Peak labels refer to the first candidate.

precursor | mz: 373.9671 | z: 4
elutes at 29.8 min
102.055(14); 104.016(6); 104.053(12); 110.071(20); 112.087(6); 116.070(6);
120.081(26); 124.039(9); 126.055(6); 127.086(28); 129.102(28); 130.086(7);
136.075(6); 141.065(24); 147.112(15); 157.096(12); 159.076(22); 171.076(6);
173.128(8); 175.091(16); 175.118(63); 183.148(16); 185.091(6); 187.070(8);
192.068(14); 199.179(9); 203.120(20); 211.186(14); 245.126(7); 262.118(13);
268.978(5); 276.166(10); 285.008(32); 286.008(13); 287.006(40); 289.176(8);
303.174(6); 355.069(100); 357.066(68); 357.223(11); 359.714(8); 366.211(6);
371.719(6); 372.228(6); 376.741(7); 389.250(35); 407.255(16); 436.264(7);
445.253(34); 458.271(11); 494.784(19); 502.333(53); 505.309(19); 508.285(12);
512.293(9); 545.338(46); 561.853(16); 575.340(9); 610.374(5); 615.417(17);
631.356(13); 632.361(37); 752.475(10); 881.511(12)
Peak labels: y1 at 175.118, y2 at 276.166, y3 at 389.250, y4 at 502.333, y5 at 615.417, y6 at 752.475, y6++ at 376.741, y7 at 881.511, y8++ at 505.309, y9++ at 561.853, y10++ at 610.374, y10+++ at 407.255, y11+++ at 436.264, b2 at 187.070, a2 at 159.076, internal IKEH at 508.285, imm(E) at 102.055, imm(H) at 110.071, imm(R-NH3) at 112.087
Possible identities:
1. GESPIKEHLLLTR: 99%
Modified residues: none
Elemental formula: C66H113N19O20
Precursor mass error: -1.1 ppm
Share of listed intensity explained: 30%
Bond coverage: 11 of 12
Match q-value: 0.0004
Measured neutral mass: 1491.839 Da

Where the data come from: The protease used was trypsin. Instrument of acquisition: Q Exactive HF.